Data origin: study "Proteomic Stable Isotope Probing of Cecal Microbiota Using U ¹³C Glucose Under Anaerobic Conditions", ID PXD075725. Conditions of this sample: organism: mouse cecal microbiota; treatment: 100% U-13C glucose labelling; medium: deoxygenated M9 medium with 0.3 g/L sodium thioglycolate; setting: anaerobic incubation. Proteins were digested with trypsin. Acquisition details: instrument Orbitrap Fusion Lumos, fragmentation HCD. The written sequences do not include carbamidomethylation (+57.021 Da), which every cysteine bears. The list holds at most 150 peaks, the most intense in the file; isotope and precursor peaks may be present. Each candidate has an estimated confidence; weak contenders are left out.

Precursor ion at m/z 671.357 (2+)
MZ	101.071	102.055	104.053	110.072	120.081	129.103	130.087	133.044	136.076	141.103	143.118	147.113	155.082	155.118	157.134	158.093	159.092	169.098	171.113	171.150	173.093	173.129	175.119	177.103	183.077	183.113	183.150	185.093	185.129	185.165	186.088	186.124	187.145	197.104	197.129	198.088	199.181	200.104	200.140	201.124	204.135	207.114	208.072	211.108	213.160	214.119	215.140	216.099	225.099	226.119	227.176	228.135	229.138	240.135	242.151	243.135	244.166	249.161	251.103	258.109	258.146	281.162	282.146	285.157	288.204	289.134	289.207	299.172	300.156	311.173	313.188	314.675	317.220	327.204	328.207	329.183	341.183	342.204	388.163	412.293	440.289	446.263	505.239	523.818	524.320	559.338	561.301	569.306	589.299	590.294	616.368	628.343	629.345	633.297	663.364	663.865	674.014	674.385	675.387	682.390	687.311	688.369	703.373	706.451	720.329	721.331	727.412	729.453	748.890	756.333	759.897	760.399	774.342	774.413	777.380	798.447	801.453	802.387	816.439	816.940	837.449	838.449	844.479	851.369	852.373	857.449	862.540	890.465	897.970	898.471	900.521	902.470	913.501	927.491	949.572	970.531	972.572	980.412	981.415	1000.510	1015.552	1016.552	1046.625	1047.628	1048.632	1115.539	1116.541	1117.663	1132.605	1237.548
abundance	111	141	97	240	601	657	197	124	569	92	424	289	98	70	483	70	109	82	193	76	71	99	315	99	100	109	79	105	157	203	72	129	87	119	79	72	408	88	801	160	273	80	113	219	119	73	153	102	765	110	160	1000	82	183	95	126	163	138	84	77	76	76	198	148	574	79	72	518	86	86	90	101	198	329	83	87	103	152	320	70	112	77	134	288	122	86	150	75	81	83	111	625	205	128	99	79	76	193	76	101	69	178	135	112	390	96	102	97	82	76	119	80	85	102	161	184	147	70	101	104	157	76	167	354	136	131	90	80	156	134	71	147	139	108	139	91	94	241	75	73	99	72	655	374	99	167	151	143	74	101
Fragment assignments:
175.119  y1
288.204  y2
561.301  y5
674.385  y6
837.449  y7
1000.510  y8
1115.539  y9
227.176  b2
342.204  b3
158.093  y1-NH3
329.183  y6-NH3²⁺
199.181  a2
136.076  immonium Y
289.207  y2+i
675.387  y6+i
838.449  y7+i
1116.541  y9+i
Potential peptides: {"LIDYYITGDLR": "90%"}
Mods: none
Chemical formula: C62H96N14O19
Theoretical neutral mass: 1340.6976 Da
Matched intensity: 13%
Bond coverage: 7 of 10
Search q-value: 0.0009